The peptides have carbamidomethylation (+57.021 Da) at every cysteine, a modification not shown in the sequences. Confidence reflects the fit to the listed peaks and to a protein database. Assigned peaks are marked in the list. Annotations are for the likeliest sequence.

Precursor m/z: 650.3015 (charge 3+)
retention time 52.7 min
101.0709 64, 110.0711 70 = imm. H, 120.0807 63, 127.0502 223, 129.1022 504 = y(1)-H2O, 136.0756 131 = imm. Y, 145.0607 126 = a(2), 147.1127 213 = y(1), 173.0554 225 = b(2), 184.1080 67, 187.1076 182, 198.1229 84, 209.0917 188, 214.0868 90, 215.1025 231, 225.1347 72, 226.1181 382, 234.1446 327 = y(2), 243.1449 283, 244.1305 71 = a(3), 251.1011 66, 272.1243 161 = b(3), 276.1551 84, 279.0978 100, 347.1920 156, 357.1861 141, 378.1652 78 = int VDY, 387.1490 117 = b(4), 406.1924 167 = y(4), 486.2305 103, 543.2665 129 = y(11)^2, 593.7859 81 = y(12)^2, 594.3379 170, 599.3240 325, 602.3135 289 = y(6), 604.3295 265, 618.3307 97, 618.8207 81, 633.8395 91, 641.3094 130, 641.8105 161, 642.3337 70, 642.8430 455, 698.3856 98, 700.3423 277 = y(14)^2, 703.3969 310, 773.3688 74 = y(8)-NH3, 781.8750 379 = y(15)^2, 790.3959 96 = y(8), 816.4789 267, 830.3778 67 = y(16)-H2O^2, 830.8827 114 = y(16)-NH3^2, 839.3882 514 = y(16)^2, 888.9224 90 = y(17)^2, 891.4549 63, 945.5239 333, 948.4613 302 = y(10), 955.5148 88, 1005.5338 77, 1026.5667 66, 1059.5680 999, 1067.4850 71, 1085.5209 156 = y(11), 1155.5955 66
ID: GDVDYVNTHGTSTPVGDSK
Est. probability: 99%
Modified residues: none
Calculated mass: 1947.8810 Da
Intensity explained: 41%
Bond coverage: 12 of 18
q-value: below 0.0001
Measured neutral mass: 1947.883 Da

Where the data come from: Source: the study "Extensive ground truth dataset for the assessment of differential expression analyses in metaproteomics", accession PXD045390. The digest was prepared with trypsin. Acquisition details: instrument Orbitrap Exploris 480, fragmentation HCD.